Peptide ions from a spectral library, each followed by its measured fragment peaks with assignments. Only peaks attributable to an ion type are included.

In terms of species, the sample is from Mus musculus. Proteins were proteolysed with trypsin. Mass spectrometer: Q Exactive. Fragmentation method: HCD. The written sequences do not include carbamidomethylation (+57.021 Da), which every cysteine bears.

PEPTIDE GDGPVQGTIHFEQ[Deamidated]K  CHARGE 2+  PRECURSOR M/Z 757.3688
[110.07, 1362] imm. H
[129.10, 4923] y1-H2O+
[130.09, 3078] y1-NH3+
[147.11, 5499] y1+
[254.15, 1636] int. GPV
[258.15, 2753] y2-H2O+
[276.15, 2310] y2+
[309.12, 1204] b4-H2O+
[327.13, 1831] b4+
[382.21, 666] int. GPVQ
[387.19, 1728] y3-H2O+
[398.20, 1714] a5+
[405.20, 1363] y3+
[408.19, 1611] b5-H2O+
[426.20, 2800] b5+
[536.26, 1320] y9-NH3++
[552.27, 2673] y4+
[642.83, 4179] y11++
[671.34, 7074] y12++
[689.33, 4078] y5+
[748.36, 2903] parent-H2O++
[802.41, 1356] y6+
[942.47, 1431] y8-H2O+
[960.48, 10000] y8+
[962.47, 1532] b10+
[1070.53, 1684] y9-H2O+
[1071.52, 4619] y9-NH3+
[1088.54, 5988] y9+
[1238.58, 781] b12+
Est. probability: 0.99